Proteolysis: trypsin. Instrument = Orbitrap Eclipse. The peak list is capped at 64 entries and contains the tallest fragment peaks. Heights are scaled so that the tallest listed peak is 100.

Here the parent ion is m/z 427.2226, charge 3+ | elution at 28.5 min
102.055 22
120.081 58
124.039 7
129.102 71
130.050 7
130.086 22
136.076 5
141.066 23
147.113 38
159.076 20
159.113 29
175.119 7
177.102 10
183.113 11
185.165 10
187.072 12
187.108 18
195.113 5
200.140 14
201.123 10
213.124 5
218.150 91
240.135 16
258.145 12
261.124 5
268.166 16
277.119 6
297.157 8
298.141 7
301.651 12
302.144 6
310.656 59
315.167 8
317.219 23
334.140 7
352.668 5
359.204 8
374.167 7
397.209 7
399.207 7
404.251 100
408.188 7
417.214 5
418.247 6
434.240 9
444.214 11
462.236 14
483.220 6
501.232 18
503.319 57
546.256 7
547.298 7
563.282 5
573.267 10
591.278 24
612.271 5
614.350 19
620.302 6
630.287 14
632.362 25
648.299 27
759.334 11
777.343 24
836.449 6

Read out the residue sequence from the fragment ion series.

The precursor ion (m/z 427.2226, charge 3+) has a neutral mass of 1278.646 Da.

y ladder (C-terminus first), start = water + proton (19.018):
y1 147.113: +128.095 = K
y2 218.150: +71.037 = A
y3 317.219: +99.069 = V
y4 404.251: +87.032 = S
y5 503.319: +99.068 = V
y6 632.362: +129.043 = E
y8 836.449: +204.087 = a gap (could be F + G, in either order)
From the last y ion to the whole peptide (MH+): 443.20 = residues left unassigned

Reading the b ions from the N-terminus, with a proton (1.007) as the start:
b ion 187.072: +186.065 = a gap (could be W, or A + D, or E + G, in either order)
b ion 315.167: +128.095 = K
b ion 501.232: +186.065 = a gap (could be W, or A + D, or E + G, in either order)
b ion 648.299: +147.067 = F
b ion 777.343: +129.044 = E

b 315.167 plus y 836.449 differs from the neutral mass plus two protons by 129.04 = E
b 501.232 plus y 836.449 differs from the neutral mass plus two protons by 57.02 = G

Together the steps give [gap 186.065]KEGFEVSVAK, with each open stretch written as its mass.

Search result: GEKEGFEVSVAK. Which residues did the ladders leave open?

GE weighs 186.064, for the gap of 186.065.
The whole peptide comes to 1278.646 Da, against 1278.646 measured.

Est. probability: 0.99
Fragment assignments:
102.06,immonium E
120.08,immonium F
129.10,y1-H2O
130.09,y1-NH3
147.11,y1
159.08,a2
159.11,y3++
187.07,b2
187.11,VS internal
200.14,y2-H2O
201.12,y2-NH3
218.15,y2
240.14,EK-H2O internal
258.15,EK internal
277.12,FE internal
297.16,b3-H2O
298.14,b3-NH3
315.17,b3
317.22,y3
334.14,EGF internal
404.25,y4
462.24,KEGF internal
483.22,b5-H2O
501.23,b5
503.32,y5
547.30,y10++
614.35,y6-H2O
620.30,a6
630.29,b6-H2O
632.36,y6
648.30,b6
759.33,b7-H2O
777.34,b7
836.45,y8